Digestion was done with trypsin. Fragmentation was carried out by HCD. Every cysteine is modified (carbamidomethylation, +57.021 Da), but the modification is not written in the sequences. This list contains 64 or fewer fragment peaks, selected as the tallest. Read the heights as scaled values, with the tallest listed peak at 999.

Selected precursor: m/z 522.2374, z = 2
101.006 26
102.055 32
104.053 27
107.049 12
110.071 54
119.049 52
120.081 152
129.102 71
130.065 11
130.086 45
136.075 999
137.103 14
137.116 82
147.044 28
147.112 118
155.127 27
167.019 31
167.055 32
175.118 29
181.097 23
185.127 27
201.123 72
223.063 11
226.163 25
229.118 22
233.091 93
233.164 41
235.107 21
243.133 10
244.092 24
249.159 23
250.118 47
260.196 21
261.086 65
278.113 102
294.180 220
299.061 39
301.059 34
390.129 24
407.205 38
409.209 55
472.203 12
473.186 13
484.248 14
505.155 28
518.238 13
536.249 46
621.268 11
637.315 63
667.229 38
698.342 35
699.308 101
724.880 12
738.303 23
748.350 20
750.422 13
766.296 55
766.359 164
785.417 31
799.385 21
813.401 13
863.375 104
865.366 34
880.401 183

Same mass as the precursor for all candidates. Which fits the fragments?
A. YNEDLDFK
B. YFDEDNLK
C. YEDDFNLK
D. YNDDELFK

A, i.e. YNEDLDFK. Series b and y, matched ions: 7 for A, 3 for B, 3 for C and 5 for D.

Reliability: 99%
Interpreted peaks: 102.055 = imm(E) | 120.081 = imm(F) | 129.102 = y1-H2O | 130.086 = y1-NH3 | 136.075 = imm(Y) | 147.112 = y1 | 201.123 = internal DL-CO | 229.118 = internal DL | 244.092 = internal NE | 250.118 = a2 | 261.086 = b2-NH3 | 278.113 = b2 | 294.180 = y2 | 390.129 = b3-NH3 | 409.209 = y3 | 472.203 = internal NEDL | 473.186 = internal EDLD | 505.155 = b4-NH3 | 637.315 = y5 | 748.350 = y6-H2O | 766.359 = y6 | 863.375 = y7-NH3 | 880.401 = y7